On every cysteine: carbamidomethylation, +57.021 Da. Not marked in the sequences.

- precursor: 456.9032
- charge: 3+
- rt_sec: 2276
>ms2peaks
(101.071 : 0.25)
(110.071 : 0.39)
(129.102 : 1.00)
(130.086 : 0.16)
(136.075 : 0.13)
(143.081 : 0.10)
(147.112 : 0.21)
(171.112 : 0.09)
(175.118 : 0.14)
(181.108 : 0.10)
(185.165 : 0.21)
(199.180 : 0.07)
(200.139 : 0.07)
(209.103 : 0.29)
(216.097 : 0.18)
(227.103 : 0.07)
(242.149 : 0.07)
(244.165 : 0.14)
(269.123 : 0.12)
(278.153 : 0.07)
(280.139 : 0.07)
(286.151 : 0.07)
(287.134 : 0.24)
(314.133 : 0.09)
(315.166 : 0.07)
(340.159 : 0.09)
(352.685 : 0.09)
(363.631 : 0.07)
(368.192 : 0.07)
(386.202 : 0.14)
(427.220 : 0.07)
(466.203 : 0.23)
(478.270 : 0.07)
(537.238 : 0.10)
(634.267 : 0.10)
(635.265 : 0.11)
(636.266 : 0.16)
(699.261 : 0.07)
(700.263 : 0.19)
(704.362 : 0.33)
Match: HAAADAKPESLMK 0.99
Modified residues: none
Theoretical neutral mass: 1367.6867 Da
Mass error: +0.8 ppm
Intensity explained: 57%
Cleavages seen: 8 of 12
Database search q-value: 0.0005
Protein: Intraflagellar transport protein 81 homolog (Ift81, O35594)
Protein positions: 252-264
Protein's organism: Mus musculus
Observed mass: 1367.688 Da
Fragment ions:
m/z 147.112: y1
m/z 278.153: y2
m/z 478.270: y4
m/z 704.362: y6
m/z 352.685: y6++
m/z 209.103: b2
m/z 280.139: b3
m/z 466.203: b5
m/z 537.238: b6
m/z 269.123: b6++
m/z 129.102: y1-H2O
m/z 130.086: y1-NH3
m/z 181.108: a2
m/z 314.133: PES internal
m/z 315.166: DAK internal
m/z 386.202: ADAK internal
m/z 427.220: PESL internal
m/z 110.071: H immonium

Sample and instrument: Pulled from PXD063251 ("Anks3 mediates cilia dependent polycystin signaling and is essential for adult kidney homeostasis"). Sample origin: Mus musculus. Recorded for this sample: strain: Pkd1 flox/flox; Pax8rtTA; TetOCre; material: primary kidney cell culture; extract: anti-Anks3 immunoprecipitate, 75 kDa gel band. The peptides come from proteins digested with trypsin. Recorded on Q Exactive Plus.